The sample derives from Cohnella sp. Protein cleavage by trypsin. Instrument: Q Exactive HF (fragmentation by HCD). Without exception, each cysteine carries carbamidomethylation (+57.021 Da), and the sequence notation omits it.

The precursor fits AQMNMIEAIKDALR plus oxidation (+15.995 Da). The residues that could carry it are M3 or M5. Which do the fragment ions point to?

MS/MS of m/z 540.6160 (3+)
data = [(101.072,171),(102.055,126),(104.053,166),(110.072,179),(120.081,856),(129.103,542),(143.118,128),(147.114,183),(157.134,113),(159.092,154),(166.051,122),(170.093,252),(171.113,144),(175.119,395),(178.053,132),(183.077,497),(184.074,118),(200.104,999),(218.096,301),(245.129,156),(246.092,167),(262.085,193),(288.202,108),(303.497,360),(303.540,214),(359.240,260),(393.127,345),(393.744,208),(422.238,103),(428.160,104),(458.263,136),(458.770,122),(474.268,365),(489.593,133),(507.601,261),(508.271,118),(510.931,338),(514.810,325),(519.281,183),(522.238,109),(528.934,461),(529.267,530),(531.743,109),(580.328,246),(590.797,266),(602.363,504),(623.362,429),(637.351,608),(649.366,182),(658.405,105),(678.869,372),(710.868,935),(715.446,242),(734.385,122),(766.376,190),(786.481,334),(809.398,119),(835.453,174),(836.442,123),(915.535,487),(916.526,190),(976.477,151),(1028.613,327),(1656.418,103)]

With the modification on M3 there is a fit to y10++ at 580.328 and y11++ at 637.351; with it on M5 there is not. The modification is placed on M3, which gives AQM(+15.99)NMIEAIKDALR.

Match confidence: very high, 98%
Identified fragments: {"200.104": "b2+", "710.868": "y12++", "637.351": "y11++", "602.363": "y5+", "183.077": "b2-NH3+", "915.535": "y8+", "175.119": "y1+", "678.869": "y12-CH4SO++", "474.268": "y4+", "393.127": "int. M(+15.99)NM", "786.481": "y7+", "1028.613": "y9+", "514.810": "y9++", "218.096": "int. NM-CO", "359.240": "y3+", "580.328": "y10++", "715.446": "y6+", "393.744": "y7++", "262.085": "int. M(+15.99)N", "766.376": "y13-NH3++", "519.281": "prec-CH4SO+++", "101.072": "imm(Q)", "246.092": "int. NM", "104.053": "imm(M)", "458.263": "y8++", "102.055": "imm(E)", "288.202": "y2+"}